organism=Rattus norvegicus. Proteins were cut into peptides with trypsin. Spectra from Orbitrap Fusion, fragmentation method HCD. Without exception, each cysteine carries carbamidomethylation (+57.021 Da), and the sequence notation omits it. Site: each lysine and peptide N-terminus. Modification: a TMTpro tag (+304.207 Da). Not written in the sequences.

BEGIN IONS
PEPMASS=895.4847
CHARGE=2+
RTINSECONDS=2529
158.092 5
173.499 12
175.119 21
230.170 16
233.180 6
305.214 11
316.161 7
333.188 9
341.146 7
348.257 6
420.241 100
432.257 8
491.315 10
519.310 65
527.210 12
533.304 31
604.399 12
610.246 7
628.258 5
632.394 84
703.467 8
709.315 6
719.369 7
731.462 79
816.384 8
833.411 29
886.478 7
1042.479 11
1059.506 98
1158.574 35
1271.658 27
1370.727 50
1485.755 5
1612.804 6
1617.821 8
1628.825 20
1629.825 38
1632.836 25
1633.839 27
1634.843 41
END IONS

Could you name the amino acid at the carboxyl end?
Residue: arginine (R).

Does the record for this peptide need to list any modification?
No modification to report.

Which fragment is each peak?
158.092 y1-NH3, 175.119 y1, 305.214 whole tag, 316.161 y3-NH3, 333.188 y3, 341.146 internal PEN, 420.241 b1, 432.257 y4, 491.315 a2, 519.310 b2, 527.210 internal PENGE, 533.304 y5, 604.399 a3, 628.258 internal PENGET, 632.394 b3, 703.467 a4, 719.369 y7, 731.462 b4, 816.384 y8-NH3, 833.411 y8, 886.478 precursor-H2O 2+, 1042.479 y10-NH3, 1059.506 y10, 1158.574 y11, 1271.658 y12, 1370.727 y13

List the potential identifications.
DVIVPENGETVGTR (confidence 99%)

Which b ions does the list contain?
b1, b2, b3 and b4.